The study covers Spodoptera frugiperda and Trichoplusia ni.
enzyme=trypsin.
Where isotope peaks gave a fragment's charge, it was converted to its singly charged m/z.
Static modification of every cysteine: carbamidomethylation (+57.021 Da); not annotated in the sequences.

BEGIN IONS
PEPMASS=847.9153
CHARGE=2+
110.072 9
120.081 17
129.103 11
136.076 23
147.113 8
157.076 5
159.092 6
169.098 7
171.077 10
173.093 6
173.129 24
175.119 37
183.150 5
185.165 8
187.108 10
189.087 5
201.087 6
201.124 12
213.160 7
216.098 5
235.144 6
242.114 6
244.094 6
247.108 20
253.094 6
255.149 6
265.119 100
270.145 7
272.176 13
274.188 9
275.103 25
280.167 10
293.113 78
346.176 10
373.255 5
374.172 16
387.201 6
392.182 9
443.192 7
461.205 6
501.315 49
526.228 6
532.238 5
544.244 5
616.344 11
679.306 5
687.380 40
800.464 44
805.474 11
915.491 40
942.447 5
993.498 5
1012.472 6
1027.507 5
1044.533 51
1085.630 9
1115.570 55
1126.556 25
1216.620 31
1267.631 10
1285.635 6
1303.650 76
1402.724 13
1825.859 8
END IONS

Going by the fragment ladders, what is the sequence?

The precursor has m/z 847.9153 and charge 2+, which gives a neutral mass of 1693.816 Da.

y series, reading in from the C-terminus, initial value water plus a proton (19.018):
y1 175.119: +156.101 = R
y2 274.188: +99.069 = V
y3 373.255: +99.067 = V
y4 501.315: +128.060 = Q
y5 616.344: +115.029 = D
y6 687.380: +71.036 = A
y7 800.464: +113.084 = L/I
y8 915.491: +115.027 = D
y9 1044.533: +129.042 = E
y10 1115.570: +71.037 = A
y11 1216.620: +101.050 = T
y12 1303.650: +87.030 = S
y13 1402.724: +99.074 = V
Last y ion to MH+: 292.10 = a gap that could be E + Y

Beginning at a proton (1.007), read the b ions from the N-terminus:
b2 293.113: +292.106 = a gap that could be E + Y
b3 392.182: +99.069 = V

Combined: <292.106>VSTAEDLADQVVR. These steps give only the mass of each gap. L stands for leucine or isoleucine, which have the same mass.

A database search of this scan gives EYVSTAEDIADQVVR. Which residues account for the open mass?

EY weighs 292.106, for the gap of 292.106.
Calculated mass 1693.816 Da; observed 1693.816 Da.

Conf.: near certain, 99%
Peak identities: 175.119 = y1, 274.188 = y2, 373.255 = y3, 501.315 = y4, 616.344 = y5, 687.380 = y6, 800.464 = y7, 915.491 = y8, 1044.533 = y9, 1115.570 = y10, 1216.620 = y11, 1303.650 = y12, 1402.724 = y13, 293.113 = b2, 392.182 = b3, 1027.507 = y9-NH3, 1285.635 = y12-H2O, 275.103 = b2-H2O, 374.172 = b3-H2O, 461.205 = b4-H2O, 265.119 = a2, 169.098 = int VS-H2O, 171.077 = int ST-H2O, 173.093 = int TA, 187.108 = int VS, 189.087 = int ST, 201.087 = int AE, 216.098 = int DQ-CO, 244.094 = int DQ, 136.076 = immonium Y